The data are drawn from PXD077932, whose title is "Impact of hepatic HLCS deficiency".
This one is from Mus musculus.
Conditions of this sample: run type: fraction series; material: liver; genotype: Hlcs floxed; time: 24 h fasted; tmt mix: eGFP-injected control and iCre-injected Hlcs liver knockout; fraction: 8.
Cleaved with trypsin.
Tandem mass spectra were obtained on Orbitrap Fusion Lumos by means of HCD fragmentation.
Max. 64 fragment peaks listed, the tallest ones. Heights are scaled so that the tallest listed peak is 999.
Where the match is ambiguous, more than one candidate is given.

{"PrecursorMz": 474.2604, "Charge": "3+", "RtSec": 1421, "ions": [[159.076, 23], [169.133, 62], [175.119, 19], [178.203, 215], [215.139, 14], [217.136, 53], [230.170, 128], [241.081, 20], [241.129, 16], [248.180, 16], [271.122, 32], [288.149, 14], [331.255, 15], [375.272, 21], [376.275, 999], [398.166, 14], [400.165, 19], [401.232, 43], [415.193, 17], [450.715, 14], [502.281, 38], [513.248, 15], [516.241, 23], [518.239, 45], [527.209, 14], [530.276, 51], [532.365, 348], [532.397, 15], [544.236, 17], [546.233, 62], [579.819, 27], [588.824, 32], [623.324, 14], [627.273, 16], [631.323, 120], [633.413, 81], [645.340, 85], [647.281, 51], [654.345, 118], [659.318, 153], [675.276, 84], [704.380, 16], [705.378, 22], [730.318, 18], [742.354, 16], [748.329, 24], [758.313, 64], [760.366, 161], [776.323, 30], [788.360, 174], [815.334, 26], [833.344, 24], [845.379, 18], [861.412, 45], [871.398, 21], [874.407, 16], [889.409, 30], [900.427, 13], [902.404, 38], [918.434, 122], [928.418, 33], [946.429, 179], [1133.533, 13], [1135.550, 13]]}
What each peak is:
y1	376.275
y3	532.365
y4	633.413
y8(2+)	588.824
y9(2+)	654.345
b3	401.232
b4	530.276
b5	659.318
b6	788.360
b7	889.409
b8	946.429
y8-H2O(2+)	579.819
y9-H2O(2+)	645.340
b4-NH3	513.248
b7-H2O	871.398
b8-H2O	928.418
a2	217.136
a4	502.281
a5	631.323
a6	760.366
a7	861.412
a8	918.434
int(TG)	159.076
int(MR)	288.149
int(REE)	415.193
int(REEE)	544.236
int(MREE)	546.233
tag ion	230.170
Proposed peptide: IMREEETGVK(tmt)
Confidence: confident
Modifications: a TMT 6/10/11-plex tag on K10; Chemical formula: C57[13C]4H106N15[15N]O20S; Monoisotopic mass: 1419.7595 Da; Precursor error: -0.1 ppm; Matched intensity: 75%; Bonds covered: 9 of 9; Species: Mus musculus; Neutral mass: 1419.759 Da; Stretches of unproven order: none